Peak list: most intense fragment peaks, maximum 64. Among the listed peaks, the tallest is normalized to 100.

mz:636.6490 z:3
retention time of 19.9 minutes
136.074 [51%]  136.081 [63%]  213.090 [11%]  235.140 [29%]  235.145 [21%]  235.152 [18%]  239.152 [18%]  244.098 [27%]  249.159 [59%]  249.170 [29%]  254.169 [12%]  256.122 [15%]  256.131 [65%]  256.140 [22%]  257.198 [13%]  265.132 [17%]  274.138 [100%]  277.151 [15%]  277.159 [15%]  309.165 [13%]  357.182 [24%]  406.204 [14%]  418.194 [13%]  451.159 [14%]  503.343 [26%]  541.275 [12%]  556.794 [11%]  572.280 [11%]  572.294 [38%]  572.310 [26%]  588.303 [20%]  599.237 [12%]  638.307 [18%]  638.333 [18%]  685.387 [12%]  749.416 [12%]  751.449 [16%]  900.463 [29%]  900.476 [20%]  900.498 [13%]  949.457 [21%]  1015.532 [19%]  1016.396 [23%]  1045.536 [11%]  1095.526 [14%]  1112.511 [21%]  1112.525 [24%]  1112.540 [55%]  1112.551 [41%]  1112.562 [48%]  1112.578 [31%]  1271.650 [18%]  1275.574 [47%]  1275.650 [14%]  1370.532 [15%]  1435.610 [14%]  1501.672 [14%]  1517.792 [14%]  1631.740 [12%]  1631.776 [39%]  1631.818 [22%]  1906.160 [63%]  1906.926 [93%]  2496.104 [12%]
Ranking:
#1 YLENIYPDSQIPRHY (0.99)
Modifications: none
Elemental formula: C88H126N22O26
Monoisotopic mass: 1906.9214 Da
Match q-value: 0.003
Protein: Polypeptide N-acetylgalactosaminyltransferase 1 (GALNT1, Q10472)
Protein positions: 414-428
Protein's organism: Homo sapiens
Order taken from the database: Y1-L2, N4-I5, P7-D8, S9-Q10, P12-Y15
Identified fragments: immonium Y at 136.074; a2 at 249.159; b2 at 277.151; b3 at 406.204; y4 at 572.294; y10^2 at 638.307; y5 at 685.387; y7 at 900.463; y9-17 at 1095.526; y9 at 1112.551; y13 at 1631.776

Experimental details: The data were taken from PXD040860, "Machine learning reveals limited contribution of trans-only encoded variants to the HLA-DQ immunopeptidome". Sample species: Homo sapiens. Conditions of this sample: run type: fraction series; strain: IHW09023; material: HLA-homozygous B lymphoblastoid cells; medium: RPMI with 15% fetal bovine serum and sodium pyruvate; extract: HLA-DQ-bound peptides (SPVL3 antibody affinity eluate); fraction: RP-HPLC fraction 21. Digestion protocol: none (no protease). Data acquired on TripleTOF 5600.